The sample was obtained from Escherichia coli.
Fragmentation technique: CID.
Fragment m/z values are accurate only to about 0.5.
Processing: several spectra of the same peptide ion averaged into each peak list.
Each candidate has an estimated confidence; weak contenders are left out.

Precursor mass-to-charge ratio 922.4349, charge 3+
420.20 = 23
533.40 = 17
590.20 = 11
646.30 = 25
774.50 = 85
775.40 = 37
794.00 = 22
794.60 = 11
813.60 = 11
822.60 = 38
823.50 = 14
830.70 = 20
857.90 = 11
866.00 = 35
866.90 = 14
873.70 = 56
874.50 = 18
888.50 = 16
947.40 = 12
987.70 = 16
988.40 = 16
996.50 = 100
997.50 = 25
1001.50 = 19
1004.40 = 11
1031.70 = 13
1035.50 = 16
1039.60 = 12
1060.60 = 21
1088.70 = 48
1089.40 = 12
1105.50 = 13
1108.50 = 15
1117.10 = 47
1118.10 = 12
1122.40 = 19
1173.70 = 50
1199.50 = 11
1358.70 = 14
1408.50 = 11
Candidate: ATGM[Oxidation]NVNAM[Oxidation]LSGPMGGDQQVGALISEGK [90%]
Modified residues: oxidation on M4 and oxidation on M9
Cleavages seen: 12 of 27
Protein: Methylglyoxal synthase (mgsA, P0A731)
Position in protein: 55-82
Order not shown by the fragments: A1-V6, A8-L10, P13-M14, G15-Q18, G21-A22, S25-K28
Peak identities: 420.20 = y4+, 533.40 = y5+, 590.20 = b6+, 646.30 = y6+, 774.50 = y8+, 794.00 = y16++, 813.60 = y17-H2O++, 822.60 = y17++, 866.00 = y18++, 873.70 = y9+, 947.40 = b19++, 1001.50 = y10+, 1031.70 = y21++, 1035.50 = b10+, 1060.60 = b22++, 1088.70 = y22++, 1105.50 = b11-NH3+, 1117.10 = b23++, 1122.40 = b11+, 1173.70 = b24++, 1358.70 = y14+